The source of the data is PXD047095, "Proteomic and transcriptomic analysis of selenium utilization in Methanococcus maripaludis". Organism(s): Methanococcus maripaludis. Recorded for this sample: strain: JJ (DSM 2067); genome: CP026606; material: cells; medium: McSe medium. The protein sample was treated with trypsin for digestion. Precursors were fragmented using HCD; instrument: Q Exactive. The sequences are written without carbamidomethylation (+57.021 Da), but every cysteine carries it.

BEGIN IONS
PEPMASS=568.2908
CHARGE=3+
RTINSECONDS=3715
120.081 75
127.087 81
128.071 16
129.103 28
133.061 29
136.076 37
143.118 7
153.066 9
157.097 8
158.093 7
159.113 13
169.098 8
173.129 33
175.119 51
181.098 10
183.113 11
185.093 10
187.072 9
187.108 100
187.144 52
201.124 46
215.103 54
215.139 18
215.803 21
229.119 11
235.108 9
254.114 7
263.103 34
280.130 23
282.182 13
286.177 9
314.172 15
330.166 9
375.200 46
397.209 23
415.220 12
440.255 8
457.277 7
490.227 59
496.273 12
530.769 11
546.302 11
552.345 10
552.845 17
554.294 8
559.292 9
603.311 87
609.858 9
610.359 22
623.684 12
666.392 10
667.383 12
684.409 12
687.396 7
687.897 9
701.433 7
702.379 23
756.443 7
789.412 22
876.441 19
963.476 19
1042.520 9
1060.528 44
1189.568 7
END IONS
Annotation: 157.097 PS-CO internal | 158.093 y1-NH3 | 173.129 VT-CO internal | 175.119 y1 | 183.113 VT-H2O internal | 185.093 PS internal | 187.072 DA internal | 187.108 a2 | 201.124 VT internal | 215.103 b2 | 229.119 VE internal | 286.177 a3 | 314.172 b3 | 330.166 TVE internal | 375.200 y3 | 397.209 b4-H2O | 415.220 b4 | 490.227 y4 | 496.273 b5-H2O | 530.769 y10++ | 603.311 y5 | 702.379 y6 | 789.412 y7 | 876.441 y8 | 963.476 y9 | 1042.520 y10-H2O | 1060.528 y10 | 1189.568 y11
Interpretation: DVVTVEPSSSVLDAER
Match probability: 0.99
Alternatives: none
Precursor error: +5.0 ppm
Cleavages seen: 13 of 15